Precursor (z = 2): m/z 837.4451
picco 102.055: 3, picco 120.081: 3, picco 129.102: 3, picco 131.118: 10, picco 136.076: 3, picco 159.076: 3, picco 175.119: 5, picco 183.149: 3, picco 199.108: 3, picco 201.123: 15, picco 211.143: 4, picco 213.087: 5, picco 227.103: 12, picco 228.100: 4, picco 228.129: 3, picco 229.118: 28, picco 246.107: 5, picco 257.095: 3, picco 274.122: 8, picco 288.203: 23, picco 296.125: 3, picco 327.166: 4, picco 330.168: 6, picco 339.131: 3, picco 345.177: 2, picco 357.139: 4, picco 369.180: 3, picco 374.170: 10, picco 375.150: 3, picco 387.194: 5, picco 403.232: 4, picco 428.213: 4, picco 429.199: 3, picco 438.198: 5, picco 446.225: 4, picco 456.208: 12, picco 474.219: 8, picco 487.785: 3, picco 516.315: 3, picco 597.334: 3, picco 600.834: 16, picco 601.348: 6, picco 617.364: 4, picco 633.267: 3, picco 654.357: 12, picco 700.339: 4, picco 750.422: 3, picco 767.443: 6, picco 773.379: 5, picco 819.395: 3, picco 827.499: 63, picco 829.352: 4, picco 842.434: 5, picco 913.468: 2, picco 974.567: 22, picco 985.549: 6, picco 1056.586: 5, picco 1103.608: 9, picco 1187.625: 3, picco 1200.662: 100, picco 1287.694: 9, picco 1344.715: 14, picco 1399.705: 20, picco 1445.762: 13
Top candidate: VETGSPEFPLTLDLR (confidence 99%)
Modified residues: none; Elemental formula: C75H120N18O25; Matched intensity: 73%; Cleavages seen: 12 of 14; Measured neutral mass: 1672.876 Da
Peak assignments: 102.055 (immonium E), 120.081 (immonium F), 159.076 (TG internal), 175.119 (y1), 183.149 (PL-CO internal), 199.108 (PE-CO internal), 201.123 (a2), 211.143 (PL internal), 227.103 (PE internal), 228.100 (TGS-H2O internal), 229.118 (b2), 246.107 (TGS internal), 288.203 (y2), 330.168 (b3), 369.180 (b4-H2O), 374.170 (PEF internal), 375.150 (ETGS internal), 403.232 (y3), 446.225 (a5), 456.208 (b5-H2O), 474.219 (b5), 487.785 (y8 2+), 516.315 (y4), 600.834 (y10 2+), 617.364 (y5), 827.499 (y7), 974.567 (y8), 1103.608 (y9), 1200.662 (y10), 1287.694 (y11), 1344.715 (y12), 1445.762 (y13)
Likely co-fragmented peptide: LC[Carbamidomethyl]PDMAFAIGPLPDR [z=2] - 274.122 (b2), 597.334 (y5), 654.357 (y6), 767.443 (y7), 985.549 (y9), 1056.586 (y10), 1187.625 (y11), 1399.705 (y13)

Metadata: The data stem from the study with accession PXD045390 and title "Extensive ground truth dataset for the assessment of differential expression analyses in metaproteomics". For digestion, trypsin was used. How were the spectra acquired? On Orbitrap Exploris 480, using HCD.